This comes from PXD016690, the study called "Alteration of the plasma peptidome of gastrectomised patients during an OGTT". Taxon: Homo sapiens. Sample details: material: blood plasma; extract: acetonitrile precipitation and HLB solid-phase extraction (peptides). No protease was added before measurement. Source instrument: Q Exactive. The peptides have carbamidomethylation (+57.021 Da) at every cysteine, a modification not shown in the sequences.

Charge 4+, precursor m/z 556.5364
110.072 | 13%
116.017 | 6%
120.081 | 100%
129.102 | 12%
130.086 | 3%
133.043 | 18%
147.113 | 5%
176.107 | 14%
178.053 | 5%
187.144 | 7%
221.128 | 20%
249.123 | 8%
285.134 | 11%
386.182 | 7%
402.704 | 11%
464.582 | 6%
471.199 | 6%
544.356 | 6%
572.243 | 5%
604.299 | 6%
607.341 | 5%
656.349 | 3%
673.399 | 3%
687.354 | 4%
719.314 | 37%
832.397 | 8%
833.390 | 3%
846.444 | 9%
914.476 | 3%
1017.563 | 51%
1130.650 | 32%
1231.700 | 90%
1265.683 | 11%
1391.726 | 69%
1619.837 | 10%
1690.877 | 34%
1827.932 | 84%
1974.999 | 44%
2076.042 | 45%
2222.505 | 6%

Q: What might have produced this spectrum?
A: FTFHADICTLSEKERQIK (0.99)

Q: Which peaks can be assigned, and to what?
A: {"110.072": "Imm-H", "120.081": "Imm-F", "129.102": "y1-18", "130.086": "y1-17", "133.043": "Imm-C(cam)", "147.113": "y1", "221.128": "a2", "249.123": "b2", "285.134": "internal FH", "386.182": "internal TFH", "464.582": "y11^3", "471.199": "internal FHAD", "544.356": "y4", "607.341": "y10-18^2", "673.399": "y5", "719.314": "b6", "832.397": "b7", "914.476": "y15^2", "1017.563": "y8", "1130.650": "y9", "1231.700": "y10", "1391.726": "y11", "1619.837": "y13", "1690.877": "y14", "1827.932": "y15", "1974.999": "y16", "2076.042": "y17"}

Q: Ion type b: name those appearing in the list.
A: b2, b6 and b7.

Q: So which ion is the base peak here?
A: Assignment for m/z 120.081: Imm-F, i.e. the immonium ion of phenylalanine.